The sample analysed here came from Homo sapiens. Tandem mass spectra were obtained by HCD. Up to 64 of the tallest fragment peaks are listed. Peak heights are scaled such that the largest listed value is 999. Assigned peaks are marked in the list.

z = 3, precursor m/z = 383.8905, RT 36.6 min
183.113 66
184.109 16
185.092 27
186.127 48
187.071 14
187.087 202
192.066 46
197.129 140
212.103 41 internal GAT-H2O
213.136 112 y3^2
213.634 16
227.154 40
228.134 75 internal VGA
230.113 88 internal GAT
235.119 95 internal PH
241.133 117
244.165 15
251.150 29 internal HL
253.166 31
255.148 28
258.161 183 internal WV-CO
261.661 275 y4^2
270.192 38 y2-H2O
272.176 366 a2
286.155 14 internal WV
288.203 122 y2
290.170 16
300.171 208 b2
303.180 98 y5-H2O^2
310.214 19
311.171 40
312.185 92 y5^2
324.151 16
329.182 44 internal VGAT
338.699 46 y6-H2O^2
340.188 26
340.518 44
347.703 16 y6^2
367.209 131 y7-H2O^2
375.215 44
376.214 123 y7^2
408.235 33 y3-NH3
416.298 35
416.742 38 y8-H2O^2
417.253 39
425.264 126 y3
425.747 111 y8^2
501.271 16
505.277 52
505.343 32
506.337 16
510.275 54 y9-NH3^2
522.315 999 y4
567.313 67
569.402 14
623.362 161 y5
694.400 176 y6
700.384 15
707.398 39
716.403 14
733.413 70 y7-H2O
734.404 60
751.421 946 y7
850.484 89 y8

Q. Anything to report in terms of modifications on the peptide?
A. None to report.

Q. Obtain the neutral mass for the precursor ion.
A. The value is 1148.650 Da, the product of (m/z − 1.00728) and 3.

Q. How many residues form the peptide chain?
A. The peptide is 10 residues long.

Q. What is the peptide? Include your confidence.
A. LWVGATPHLR (confident, 99%)

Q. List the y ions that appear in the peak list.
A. y2, y3, y4, y5, y6, y7 and y8.

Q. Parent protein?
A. Proteasome assembly chaperone 4 (PSMG4, Q5JS54), residues 39 to 48.

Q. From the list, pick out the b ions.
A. b2.